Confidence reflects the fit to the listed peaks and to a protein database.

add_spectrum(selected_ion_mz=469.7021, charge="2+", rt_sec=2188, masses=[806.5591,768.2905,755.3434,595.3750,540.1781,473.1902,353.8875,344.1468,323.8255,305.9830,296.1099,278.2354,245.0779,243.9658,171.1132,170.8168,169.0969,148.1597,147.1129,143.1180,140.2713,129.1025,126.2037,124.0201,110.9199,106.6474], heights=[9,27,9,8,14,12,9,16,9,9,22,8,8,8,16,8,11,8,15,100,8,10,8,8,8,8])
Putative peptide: AVDIDEC(+45.99)K (very high)
Explained intensity: 64% | Backbone bonds with an ion: 4 of 7 | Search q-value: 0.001 | From protein: Fibrillin-2 (Fbn2, Q61555) | Neutral mass: 937.390 Da
Annotation:
143.1180,a2
768.2905,y6
296.1099,y2
344.1468,int DID
171.1132,b2
147.1129,y1
540.1781,y4
473.1902,int DIDE
129.1025,y1-H2O
245.0779,int DE

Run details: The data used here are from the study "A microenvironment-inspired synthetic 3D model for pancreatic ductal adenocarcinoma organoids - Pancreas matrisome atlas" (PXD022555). Species sampled: Mus musculus. The sample: strain: C57BL/6; material: pancreas; health: normal; extract: extracellular matrix proteins. Digest: trypsin. Measurements were performed with Q Exactive HF-X as the instrument.